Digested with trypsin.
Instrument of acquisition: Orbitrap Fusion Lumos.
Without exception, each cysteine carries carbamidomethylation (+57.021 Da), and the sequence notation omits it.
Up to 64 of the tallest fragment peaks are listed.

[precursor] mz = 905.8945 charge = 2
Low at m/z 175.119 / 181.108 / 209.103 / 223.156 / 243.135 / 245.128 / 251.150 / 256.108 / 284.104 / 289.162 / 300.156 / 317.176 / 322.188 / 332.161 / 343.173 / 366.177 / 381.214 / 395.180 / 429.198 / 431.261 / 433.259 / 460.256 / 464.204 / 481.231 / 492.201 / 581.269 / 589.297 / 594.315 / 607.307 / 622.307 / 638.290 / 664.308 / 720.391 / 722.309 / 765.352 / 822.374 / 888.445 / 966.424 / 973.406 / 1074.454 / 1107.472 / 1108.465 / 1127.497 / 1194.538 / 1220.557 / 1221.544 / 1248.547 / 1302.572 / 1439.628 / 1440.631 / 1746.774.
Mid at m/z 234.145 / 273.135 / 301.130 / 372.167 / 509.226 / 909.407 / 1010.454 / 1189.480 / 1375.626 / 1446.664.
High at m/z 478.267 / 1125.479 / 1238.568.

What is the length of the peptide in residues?
Residues: 16.

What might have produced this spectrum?
NWAHIDTSGTM[Oxidation]YEGGR
Confidence: 99%
Alternatives: none close

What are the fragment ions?
175.12 [y1], 273.14 [a2], 284.10 [b2-NH3], 289.16 [y3], 301.13 [b2], 372.17 [b3], 481.23 [a4], 492.20 [b4-NH3], 509.23 [b4], 581.27 [y5], 594.32 [a5], 622.31 [b5], 664.31 [y6-CH4SO], 765.35 [y7-CH4SO], 822.37 [y8-CH4SO], 909.41 [y9-CH4SO], 973.41 [y9], 1010.45 [y10-CH4SO], 1074.45 [y10], 1125.48 [y11-CH4SO], 1189.48 [y11], 1238.57 [y12-CH4SO], 1302.57 [y12], 1375.63 [y13-CH4SO], 1439.63 [y13], 1440.63 [y13 iso1], 1446.66 [y14-CH4SO]

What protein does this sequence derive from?
Cytosol aminopeptidase (g.23115, A0A1B6EK62, Cuerna arida), residues 501 to 516.